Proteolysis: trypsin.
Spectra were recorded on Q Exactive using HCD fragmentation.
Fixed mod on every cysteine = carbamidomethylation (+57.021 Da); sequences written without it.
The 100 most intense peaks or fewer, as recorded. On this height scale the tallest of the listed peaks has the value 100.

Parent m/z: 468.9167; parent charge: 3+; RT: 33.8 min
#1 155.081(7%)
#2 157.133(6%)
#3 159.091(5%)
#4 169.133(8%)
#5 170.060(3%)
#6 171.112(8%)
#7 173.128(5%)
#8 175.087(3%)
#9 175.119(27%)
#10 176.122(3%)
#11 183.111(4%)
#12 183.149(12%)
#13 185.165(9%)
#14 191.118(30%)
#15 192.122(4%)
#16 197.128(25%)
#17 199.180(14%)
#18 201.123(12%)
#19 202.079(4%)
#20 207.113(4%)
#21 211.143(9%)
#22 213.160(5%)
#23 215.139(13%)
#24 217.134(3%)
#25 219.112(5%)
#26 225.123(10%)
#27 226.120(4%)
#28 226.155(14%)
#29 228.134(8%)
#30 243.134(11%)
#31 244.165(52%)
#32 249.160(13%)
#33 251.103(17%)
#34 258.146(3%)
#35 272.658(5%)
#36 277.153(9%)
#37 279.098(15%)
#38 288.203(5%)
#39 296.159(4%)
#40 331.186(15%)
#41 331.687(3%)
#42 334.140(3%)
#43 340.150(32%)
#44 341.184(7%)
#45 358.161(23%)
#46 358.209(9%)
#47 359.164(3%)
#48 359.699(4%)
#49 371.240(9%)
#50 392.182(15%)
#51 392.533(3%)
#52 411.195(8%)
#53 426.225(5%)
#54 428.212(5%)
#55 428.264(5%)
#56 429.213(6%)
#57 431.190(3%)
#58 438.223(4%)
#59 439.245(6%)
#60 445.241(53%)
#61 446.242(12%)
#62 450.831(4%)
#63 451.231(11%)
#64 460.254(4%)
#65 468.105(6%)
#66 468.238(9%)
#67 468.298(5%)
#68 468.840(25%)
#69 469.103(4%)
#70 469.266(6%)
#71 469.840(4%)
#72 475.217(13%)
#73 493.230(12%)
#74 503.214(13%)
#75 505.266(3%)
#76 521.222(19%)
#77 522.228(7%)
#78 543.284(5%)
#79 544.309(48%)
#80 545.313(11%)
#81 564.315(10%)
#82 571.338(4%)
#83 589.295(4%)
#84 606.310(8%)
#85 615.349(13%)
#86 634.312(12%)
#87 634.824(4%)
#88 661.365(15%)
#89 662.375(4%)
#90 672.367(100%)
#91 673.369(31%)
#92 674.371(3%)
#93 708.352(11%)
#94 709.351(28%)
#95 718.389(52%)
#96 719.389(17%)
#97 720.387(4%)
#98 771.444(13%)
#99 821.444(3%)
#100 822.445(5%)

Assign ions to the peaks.
244.165 y2 +PK
358.209 y3 +N
445.241 y4 +S
544.309 y5 +V
272.658 y5²⁺
615.349 y6 +A
672.367 y7 +G
771.444 y8 +V
243.134 b2 +EL
358.161 b3 +D
521.222 b4 +Y
634.312 b5 +L
226.155 y2-H2O
341.184 y3-NH3
428.212 y4-NH3
225.123 b2-H2O
340.150 b3-H2O
503.214 b4-H2O
215.139 a2
493.230 a4
606.310 a5
171.112 internal-AV
185.165 internal-LV-CO
213.160 internal-LV
228.134 internal-VGA
249.160 internal-YL-CO
251.103 internal-DY-CO
258.146 internal-AVS
277.153 internal-YL
279.098 internal-DY
392.182 internal-LDY
505.266 internal-LDYL
359.164 b3+i
446.242 y4+i
522.228 b4+i
545.313 y5+i
673.369 y7+i
674.371 y7+2i

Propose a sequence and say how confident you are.
ELDYLVGAVSNPK
Probability correct: 99%

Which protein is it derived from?
Phosphoglycerate kinase, chloroplastic (Q42961, Nicotiana tabacum), residues 253 to 265 (shared; other genes: 4).